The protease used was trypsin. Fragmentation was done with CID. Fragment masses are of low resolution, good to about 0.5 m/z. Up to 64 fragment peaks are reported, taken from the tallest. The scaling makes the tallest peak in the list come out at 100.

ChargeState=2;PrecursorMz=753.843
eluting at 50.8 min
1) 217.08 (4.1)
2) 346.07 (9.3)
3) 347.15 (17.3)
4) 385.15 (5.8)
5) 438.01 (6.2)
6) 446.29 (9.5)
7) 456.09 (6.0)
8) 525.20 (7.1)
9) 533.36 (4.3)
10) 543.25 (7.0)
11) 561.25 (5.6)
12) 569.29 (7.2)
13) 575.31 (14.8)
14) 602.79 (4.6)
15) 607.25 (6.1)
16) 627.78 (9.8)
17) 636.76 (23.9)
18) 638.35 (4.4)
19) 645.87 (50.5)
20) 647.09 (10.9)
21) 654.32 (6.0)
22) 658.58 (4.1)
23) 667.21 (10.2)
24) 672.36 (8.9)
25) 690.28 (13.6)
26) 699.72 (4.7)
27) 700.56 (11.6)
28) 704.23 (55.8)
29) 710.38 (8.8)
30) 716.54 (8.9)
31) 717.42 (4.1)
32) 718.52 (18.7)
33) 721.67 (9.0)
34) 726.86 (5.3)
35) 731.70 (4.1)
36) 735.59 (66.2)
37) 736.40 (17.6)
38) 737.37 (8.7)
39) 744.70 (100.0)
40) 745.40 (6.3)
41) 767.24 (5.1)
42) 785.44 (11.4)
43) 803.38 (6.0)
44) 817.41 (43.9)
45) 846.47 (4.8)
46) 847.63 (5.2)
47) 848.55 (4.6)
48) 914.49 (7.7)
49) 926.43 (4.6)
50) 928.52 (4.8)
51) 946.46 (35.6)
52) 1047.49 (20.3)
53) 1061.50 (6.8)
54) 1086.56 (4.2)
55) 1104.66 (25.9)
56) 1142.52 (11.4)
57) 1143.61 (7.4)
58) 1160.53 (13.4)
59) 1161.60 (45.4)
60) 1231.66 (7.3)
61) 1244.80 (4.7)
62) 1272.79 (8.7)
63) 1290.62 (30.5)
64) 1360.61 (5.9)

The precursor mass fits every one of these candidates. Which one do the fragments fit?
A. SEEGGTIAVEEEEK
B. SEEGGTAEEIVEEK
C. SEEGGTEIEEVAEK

Which one? C, SEEGGTEIEEVAEK. Ion matches (b and y): 13 for A, 13 for B and 21 for C.

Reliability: 99%
Ion assignments: 347.15 -> y3+, 446.29 -> y4+, 575.31 -> y5+, 704.23 -> y6+, 817.41 -> y7+, 946.46 -> y8+, 1047.49 -> y9+, 1104.66 -> y10+, 1161.60 -> y11+, 1290.62 -> y12+, 645.87 -> y12++, 710.38 -> y13++, 217.08 -> b2+, 346.07 -> b3+, 561.25 -> b6+, 690.28 -> b7+, 803.38 -> b8+, 1061.50 -> b10+, 1160.53 -> b11+, 1231.66 -> b12+, 1360.61 -> b13+, 928.52 -> y8-H2O+, 1086.56 -> y10-H2O+, 385.15 -> b4-H2O+, 543.25 -> b6-H2O+, 672.36 -> b7-H2O+, 785.44 -> b8-H2O+, 914.49 -> b9-H2O+, 1142.52 -> b11-H2O+, 533.36 -> a6+, 744.70 -> parent-H2O++